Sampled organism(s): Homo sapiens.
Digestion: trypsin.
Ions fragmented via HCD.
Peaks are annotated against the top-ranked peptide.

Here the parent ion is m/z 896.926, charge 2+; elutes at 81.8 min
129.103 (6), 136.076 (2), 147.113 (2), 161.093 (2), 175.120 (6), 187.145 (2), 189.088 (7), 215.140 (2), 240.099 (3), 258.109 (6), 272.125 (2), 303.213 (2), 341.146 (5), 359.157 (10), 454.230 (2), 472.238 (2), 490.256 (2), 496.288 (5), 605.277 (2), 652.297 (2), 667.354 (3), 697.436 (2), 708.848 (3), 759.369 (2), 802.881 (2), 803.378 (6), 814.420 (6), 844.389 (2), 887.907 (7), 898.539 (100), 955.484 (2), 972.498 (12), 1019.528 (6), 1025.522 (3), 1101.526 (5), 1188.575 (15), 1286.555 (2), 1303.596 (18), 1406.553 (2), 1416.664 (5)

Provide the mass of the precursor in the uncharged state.
The value is 1791.837 Da, the product of (m/z − 1.00728) and 2.

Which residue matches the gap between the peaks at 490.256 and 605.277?
Difference 115.021, in line with aspartate (D) (residue mass 115.027).

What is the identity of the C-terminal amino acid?
K, that is, lysine.

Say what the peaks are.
{"147.11": "y1 +K", "303.21": "y2 +R", "667.35": "y5 +NSY", "814.42": "y6 +F", "972.50": "y8 +GT", "1101.53": "y9 +E", "1188.58": "y10 +S", "1303.60": "y11 +D", "652.30": "y11 2+", "1416.66": "y12 +L", "708.85": "y12 2+", "759.37": "y13 2+ +T", "802.88": "y14 2+ +S", "189.09": "b2 +TS", "490.26": "b5 +STL", "605.28": "b6 +D", "129.10": "y1-H2O", "1286.56": "y11-NH3", "258.11": "b3-H2O", "359.16": "b4-H2O", "472.24": "b5-H2O", "161.09": "a2", "887.91": "parent-H2O 2+", "187.15": "TL-CO internal", "215.14": "TL internal", "136.08": "imm. Y"}

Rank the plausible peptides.
1. TSSTLDSEGTFNSYRK, probability 99%

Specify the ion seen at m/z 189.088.
The peak at m/z 189.088 belongs to b2, i.e. the first 2 residues (TS), charge 1+.